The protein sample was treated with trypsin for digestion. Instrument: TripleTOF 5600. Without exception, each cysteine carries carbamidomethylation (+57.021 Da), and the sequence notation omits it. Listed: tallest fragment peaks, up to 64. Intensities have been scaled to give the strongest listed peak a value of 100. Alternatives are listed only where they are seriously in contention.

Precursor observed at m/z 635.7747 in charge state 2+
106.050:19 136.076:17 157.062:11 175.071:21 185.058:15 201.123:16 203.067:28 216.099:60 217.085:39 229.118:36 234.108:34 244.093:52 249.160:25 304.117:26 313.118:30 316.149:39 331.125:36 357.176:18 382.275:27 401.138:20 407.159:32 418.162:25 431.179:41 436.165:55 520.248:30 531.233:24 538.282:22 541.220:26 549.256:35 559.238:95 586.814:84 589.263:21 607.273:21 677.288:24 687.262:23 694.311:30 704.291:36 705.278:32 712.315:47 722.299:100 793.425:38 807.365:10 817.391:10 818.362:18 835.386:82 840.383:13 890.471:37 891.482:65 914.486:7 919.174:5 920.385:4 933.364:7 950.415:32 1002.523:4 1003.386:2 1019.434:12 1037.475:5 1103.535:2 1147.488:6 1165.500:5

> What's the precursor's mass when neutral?
Neutral mass = 2 × (m/z − 1.00728) = 1269.535 Da.

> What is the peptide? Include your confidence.
SDLDQYIDSQS - 99%

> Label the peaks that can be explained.
106.05 y1
136.08 imm Y
175.07 a2
185.06 b2-18
201.12 internal DL-28
203.07 b2
216.10 y2-18
217.09 y2-17
229.12 internal DL
234.11 y2
244.09 internal DQ
304.12 y3-17
316.15 b3
331.13 internal DSQ
357.18 internal LDQ
407.16 internal DQY
418.16 y4-18
431.18 b4
436.17 y4
531.23 y5-18
541.22 b5-18
549.26 y5
559.24 b5
694.31 y6-18
704.29 b6-18
705.28 b6-17
712.32 y6
722.30 b6
818.36 b7-17
835.39 b7
840.38 y7
950.42 b8
1019.43 b9-18
1147.49 b10-18
1165.50 b10

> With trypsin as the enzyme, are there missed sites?
No missed cleavages.

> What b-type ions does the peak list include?
b2, b3, b4, b5, b6, b7, b8 and b10.